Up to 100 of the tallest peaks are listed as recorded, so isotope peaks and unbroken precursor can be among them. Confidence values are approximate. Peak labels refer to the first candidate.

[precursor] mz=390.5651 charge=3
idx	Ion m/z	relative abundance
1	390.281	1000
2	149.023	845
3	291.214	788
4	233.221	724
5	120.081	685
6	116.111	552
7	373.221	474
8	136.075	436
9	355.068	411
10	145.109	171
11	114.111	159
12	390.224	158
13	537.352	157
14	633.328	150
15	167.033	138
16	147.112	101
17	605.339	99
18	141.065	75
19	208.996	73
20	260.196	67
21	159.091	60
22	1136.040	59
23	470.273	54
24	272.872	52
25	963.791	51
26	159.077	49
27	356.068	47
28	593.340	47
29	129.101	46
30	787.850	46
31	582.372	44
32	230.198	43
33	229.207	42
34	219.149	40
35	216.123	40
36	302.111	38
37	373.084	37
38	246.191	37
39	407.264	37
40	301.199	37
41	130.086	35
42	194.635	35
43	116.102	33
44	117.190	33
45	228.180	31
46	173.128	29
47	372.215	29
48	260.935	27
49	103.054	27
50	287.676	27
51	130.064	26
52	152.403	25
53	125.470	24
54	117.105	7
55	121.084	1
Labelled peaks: 114.111 reporter, 116.102 reporter, 116.111 reporter, 117.105 reporter, 120.081 immonium F, 121.084 immonium F 13C, 136.075 immonium Y, 145.109 cleaved tag, 230.198 a1, 291.214 y1, 373.221 b2, 470.273 b3, 537.352 y3, 605.339 a4, 633.328 b4
Shortlist: {"[iTRAQ4plex]-IDPYFVK[iTRAQ4plex]": 0.80}
Neutral mass: 1168.673 Da

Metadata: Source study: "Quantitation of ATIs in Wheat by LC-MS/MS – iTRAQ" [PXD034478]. Species listed for the study: Triticum aestivum and Triticum turgidum subsp. durum. Recorded for this sample: material: wholemeal flour (grain); extract: total extractable protein (50% 1-propanol, Tris-HCl, DTT), tryptic peptides; itraq mix: control cultivar (114, 116) and ATI-silenced line (115, 117). For digestion, trypsin was used. The measurements were made on Q Exactive HF.